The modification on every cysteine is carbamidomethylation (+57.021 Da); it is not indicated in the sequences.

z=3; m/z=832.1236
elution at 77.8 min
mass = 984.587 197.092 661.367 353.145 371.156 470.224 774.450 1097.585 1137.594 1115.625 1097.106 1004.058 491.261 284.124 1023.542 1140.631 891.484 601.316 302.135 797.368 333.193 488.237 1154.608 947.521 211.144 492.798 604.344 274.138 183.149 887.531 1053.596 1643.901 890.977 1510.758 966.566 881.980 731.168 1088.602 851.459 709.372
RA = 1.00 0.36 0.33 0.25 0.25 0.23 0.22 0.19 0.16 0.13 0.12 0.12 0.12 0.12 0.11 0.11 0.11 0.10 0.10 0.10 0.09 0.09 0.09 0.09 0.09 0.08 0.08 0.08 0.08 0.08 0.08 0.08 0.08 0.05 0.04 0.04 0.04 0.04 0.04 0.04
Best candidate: (ac)-TASSVLLHTGQK(gg)MPLIGLGTWK, probability 99%
Modifications: acetylation on the N-terminus and a diglycine remnant of ubiquitin on K12
Calculated monoisotopic mass: 2493.3414 Da
Matched intensity: 85%
Bonds covered: 16 of 21
Measured neutral mass: 2493.349 Da
Residues whose order the peaks leave open: T1-A2, T9-Q11, G19-T20, W21-K22
Ion assignments: y2 333.193, y4 491.261, y5 604.344, y6 661.367, y7 774.450, y8 887.531, y9 984.587, y9++ 492.798, y10 1115.625, y14 1643.901, y15++ 890.977, y16++ 947.521, y17++ 1004.058, y18++ 1053.596, y19++ 1097.106, y20++ 1140.631, b3 302.135, b5 488.237, b6 601.316, b8 851.459, b11 1137.594, b13 1510.758, y9-H2O 966.566, y15-H2O++ 881.980, y19-NH3++ 1088.602, b2-H2O 197.092, b3-H2O 284.124, b4-H2O 371.156, b5-H2O 470.224, a3 274.138, PL-CO internal 183.149, PL internal 211.144, y15++ iso1 891.484

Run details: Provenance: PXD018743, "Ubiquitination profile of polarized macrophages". Sample origin: Mus musculus. Experimental condition: material: macrophages; treatment: vehicle (PBS); extract: K-ε-GG ubiquitin remnant peptide enrichment. Proteins were subjected to digestion with trypsin. Fragment spectra were generated by HCD and measured on Q Exactive.